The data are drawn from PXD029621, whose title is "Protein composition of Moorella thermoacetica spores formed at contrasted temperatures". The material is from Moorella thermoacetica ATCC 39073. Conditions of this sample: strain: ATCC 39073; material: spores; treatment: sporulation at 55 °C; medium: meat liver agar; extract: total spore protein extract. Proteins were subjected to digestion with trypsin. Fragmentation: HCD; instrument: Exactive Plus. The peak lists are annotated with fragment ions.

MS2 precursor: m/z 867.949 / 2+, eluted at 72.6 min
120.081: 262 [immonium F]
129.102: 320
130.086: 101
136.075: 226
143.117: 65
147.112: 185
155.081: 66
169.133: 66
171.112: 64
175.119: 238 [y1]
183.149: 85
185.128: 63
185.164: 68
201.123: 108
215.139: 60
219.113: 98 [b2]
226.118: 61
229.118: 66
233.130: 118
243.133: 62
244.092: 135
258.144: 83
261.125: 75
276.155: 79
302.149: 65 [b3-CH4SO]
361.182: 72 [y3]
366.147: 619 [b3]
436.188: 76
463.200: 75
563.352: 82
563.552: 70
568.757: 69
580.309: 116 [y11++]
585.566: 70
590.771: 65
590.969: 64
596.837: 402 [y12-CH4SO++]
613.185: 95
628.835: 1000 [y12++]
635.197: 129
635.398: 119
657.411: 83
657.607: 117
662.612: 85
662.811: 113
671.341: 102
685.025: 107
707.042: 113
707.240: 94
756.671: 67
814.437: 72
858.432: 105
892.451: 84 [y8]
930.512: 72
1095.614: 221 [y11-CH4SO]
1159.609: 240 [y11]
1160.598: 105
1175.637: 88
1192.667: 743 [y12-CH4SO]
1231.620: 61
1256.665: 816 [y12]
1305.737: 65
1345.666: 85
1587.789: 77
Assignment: AFM[Oxidation]LPPGLTM[Oxidation]LAVGER - 90%
Modified residues: oxidation on M3 and oxidation on M10 | Backbone bonds with an ion: 7 of 15 | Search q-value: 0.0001 | Measured neutral mass: 1733.883 Da | Stretches of unproven order: A1-F2, P6-L8, T9-V13, G14-E15